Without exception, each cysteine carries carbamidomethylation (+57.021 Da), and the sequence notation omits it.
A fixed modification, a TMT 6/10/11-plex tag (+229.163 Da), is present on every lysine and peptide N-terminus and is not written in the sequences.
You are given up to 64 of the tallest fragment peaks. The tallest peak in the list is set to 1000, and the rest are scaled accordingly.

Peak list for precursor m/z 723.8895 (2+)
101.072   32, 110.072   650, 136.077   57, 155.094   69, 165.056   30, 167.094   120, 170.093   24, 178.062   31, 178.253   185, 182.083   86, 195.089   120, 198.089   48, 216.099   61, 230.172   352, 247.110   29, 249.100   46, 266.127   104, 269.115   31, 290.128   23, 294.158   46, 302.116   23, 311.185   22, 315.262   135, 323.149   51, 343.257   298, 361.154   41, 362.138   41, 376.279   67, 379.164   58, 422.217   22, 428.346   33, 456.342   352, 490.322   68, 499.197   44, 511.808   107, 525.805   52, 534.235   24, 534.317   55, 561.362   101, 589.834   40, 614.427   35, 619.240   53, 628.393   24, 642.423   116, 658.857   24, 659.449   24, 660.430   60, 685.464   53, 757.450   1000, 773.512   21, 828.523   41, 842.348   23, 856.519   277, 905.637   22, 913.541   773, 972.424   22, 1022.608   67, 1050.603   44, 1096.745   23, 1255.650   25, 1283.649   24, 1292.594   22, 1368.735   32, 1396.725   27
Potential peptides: {"IIWDVGHQSY": "99%"}
Modified residues: only the fixed ones
Chemical formula: C65[13C]4H100N15[15N]O18
Theoretical neutral mass: 1445.7506 Da
Explained intensity: 78%
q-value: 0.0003
Taxon: Desulfitobacterium hafniense
Neutral mass: 1445.764 Da
Stretches of unproven order: none
Explained peaks: b4 = 757.450, b6 = 913.541, Imm-H = 110.072, tag ion = 230.172, b2 = 456.342, b1 = 343.257, b5 = 856.519, a1 = 315.262, int GH = 195.089, int GH-CO = 167.094, b3 = 642.423, int HQ = 266.127, y1 = 182.083, a7 = 1022.608, int QS = 216.099, y3-H2O = 379.164, Imm-Y = 136.077, b7 2+ = 525.805, int GHQ = 323.149, int QS-H2O = 198.089, int VGH = 294.158, b7 = 1050.603, a5 = 828.523, b8 2+ = 589.834, a3 = 614.427, a2 = 428.346, Imm-Q = 101.072, y2 = 269.115, y4 = 534.235, int WD = 302.116, int VGHQ = 422.217

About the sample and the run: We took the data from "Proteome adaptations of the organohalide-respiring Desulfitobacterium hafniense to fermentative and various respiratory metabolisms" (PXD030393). Sample from Desulfitobacterium hafniense DCB-2. Proteolysis was carried out with trypsin. The instrument in this experiment was Orbitrap Fusion Lumos; ions were fragmented by HCD.